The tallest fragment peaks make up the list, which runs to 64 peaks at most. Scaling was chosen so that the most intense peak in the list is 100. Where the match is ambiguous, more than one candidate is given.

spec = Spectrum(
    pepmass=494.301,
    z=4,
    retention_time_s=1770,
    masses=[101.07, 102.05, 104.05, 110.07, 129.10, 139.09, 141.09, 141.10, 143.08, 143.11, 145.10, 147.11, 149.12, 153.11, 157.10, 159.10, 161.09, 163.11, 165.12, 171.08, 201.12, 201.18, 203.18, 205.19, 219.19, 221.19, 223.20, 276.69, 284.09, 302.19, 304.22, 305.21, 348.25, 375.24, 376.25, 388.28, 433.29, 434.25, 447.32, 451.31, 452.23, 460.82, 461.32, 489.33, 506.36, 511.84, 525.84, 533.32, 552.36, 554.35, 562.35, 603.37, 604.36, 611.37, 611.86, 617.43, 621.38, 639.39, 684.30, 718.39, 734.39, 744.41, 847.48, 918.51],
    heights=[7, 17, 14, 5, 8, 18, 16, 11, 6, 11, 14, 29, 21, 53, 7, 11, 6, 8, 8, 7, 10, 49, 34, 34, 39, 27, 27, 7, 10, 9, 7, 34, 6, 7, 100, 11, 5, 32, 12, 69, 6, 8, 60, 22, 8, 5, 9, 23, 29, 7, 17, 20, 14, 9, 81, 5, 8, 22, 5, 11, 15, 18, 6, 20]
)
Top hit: [iTRAQ8plex]-AIK[iTRAQ8plex]EGDLSTK[iTRAQ8plex]
Match probability: 99%
PTMs: an iTRAQ 8-plex tag on the N-terminus, an iTRAQ 8-plex tag on K3 and an iTRAQ 8-plex tag on K10
Elemental formula: C66[13C]21H152N21[15N]3O26
Bond coverage: 9 of 9
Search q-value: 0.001
Measured neutral mass: 1973.175 Da
Order not fixed by the main ion series: none
Fragment ions: y1 +K[iTRAQ8plex] 451.31 | y2 +T 552.36 | y2²⁺ 276.69 | y3 +S 639.39 | y5²⁺ +DL 434.25 | b1 +[iTRAQ8plex]-A 376.25 | b2 +I 489.33 | b3²⁺ +K[iTRAQ8plex] 461.32 | b4²⁺ +E 525.84 | b5²⁺ +G 554.35 | b6²⁺ +D 611.86 | y3-H2O 621.38 | a1 348.25 | int. K[iTRAQ8plex]EGD 734.39 | imm(E) 102.05 | tag ion 305.21

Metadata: In terms of species, the sample is from Capra hircus. The sample: strain: Anhui white goat; material: ovary; itraq mix: prepubertal and pubertal ovaries. The enzyme used for digestion was trypsin. For these measurements the instrument was Q Exactive HF.